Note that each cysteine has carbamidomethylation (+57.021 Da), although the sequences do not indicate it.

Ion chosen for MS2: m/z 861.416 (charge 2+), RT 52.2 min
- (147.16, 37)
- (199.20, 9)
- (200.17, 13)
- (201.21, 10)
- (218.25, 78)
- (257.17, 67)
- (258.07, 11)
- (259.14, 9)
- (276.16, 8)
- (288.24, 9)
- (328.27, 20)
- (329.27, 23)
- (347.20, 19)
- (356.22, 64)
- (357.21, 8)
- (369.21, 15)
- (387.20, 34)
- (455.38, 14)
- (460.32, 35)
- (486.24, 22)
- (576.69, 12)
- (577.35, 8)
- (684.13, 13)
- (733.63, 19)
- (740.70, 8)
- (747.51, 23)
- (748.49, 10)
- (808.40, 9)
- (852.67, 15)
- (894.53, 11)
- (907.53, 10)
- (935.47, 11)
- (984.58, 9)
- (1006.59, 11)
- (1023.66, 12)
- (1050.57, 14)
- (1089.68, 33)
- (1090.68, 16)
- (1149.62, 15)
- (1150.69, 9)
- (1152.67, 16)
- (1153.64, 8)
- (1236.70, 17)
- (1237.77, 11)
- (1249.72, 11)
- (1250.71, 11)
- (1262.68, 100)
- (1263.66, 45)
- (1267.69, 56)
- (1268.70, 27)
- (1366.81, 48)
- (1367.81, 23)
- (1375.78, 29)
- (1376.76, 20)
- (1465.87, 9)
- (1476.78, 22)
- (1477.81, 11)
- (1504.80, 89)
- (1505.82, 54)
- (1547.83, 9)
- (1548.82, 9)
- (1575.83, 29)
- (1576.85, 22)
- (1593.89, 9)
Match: (fo)-VEVVDEERYDIEAK [0.85]
Monoisotopic mass: 1720.8156 Da | Intensity explained: 74% | Order not fixed by the main ion series: V1-E2, Y9-D10
Peak labels:
147.16: y1 +K
218.25: y2 +A
347.20: y3 +E
460.32: y4 +I
894.53: y7 +RYD
1023.66: y8 +E
1152.67: y9 +E
1267.69: y10 +D
1366.81: y11 +V
684.13: y11²⁺
1465.87: y12 +V
733.63: y12²⁺
257.17: b2 +(fo)-VE
356.22: b3 +V
455.38: b4 +V
984.58: b8
1262.68: b10 +YD
1375.78: b11 +I
1504.80: b12 +E
1575.83: b13 +A
200.17: y2-H2O
329.27: y3-H2O
1006.59: y8-NH3
1249.72: y10-H2O
1250.71: y10-NH3
328.27: a3
1476.78: a12
1547.83: a13
852.67: precursor-H2O²⁺
357.21: b3 iso1
1153.64: y9 iso1
1263.66: b10 iso1
1268.70: y10 iso1
1367.81: y11 iso1
1376.76: b11 iso1
1505.82: b12 iso1

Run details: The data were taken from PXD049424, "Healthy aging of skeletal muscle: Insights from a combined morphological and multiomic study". The sample was prepared from Homo sapiens. Proteins were cut into peptides with trypsin. Acquisition: HCD on Orbitrap Fusion Lumos. Expect fragment mass errors of up to 0.5 m/z.